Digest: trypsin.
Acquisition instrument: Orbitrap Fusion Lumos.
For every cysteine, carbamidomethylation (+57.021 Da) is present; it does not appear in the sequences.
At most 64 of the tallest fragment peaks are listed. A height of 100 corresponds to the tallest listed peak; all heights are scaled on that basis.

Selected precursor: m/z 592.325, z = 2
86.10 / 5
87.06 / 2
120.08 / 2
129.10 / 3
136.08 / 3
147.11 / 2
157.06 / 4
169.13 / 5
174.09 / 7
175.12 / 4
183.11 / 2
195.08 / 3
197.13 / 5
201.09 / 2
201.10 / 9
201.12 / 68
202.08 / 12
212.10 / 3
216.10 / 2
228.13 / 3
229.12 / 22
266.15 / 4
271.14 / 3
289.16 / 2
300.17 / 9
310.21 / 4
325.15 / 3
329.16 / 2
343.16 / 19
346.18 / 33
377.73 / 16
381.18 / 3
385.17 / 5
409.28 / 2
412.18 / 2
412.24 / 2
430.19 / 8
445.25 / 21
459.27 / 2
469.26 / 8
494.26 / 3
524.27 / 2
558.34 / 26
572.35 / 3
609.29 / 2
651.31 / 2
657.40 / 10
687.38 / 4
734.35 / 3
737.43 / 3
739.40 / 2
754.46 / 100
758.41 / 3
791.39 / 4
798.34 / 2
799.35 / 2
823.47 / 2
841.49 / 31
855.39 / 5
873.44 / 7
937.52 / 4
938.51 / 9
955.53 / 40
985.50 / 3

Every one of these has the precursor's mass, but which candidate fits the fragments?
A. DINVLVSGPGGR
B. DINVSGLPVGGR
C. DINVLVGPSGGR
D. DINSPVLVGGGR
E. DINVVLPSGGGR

Answer: D, DINSPVLVGGGR. The counts of b and y ions that match are 6 for A, 6 for B, 6 for C, 14 for D and 7 for E.

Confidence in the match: 99%
Assignments:
m/z 86.10: imm. L/I
m/z 87.06: imm. N
m/z 169.13: PV-CO internal
m/z 174.09: NS-CO internal
m/z 175.12: y1
m/z 197.13: PV internal
m/z 201.12: a2
m/z 202.08: NS internal
m/z 228.13: IN internal
m/z 229.12: b2
m/z 271.14: VGGG internal
m/z 289.16: y3
m/z 310.21: PVL internal
m/z 325.15: b3-H2O
m/z 329.16: y4-NH3
m/z 343.16: b3
m/z 346.18: y4
m/z 377.73: y8²⁺
m/z 409.28: PVLV internal
m/z 412.18: b4-H2O
m/z 412.24: y9-H2O²⁺
m/z 430.19: b4
m/z 445.25: y5
m/z 469.26: y10-H2O²⁺
m/z 558.34: y6
m/z 609.29: b6-NH3
m/z 657.40: y7
m/z 737.43: y8-NH3
m/z 739.40: b7
m/z 754.46: y8
m/z 823.47: y9-H2O
m/z 841.49: y9
m/z 937.52: y10-H2O
m/z 938.51: y10-NH3
m/z 955.53: y10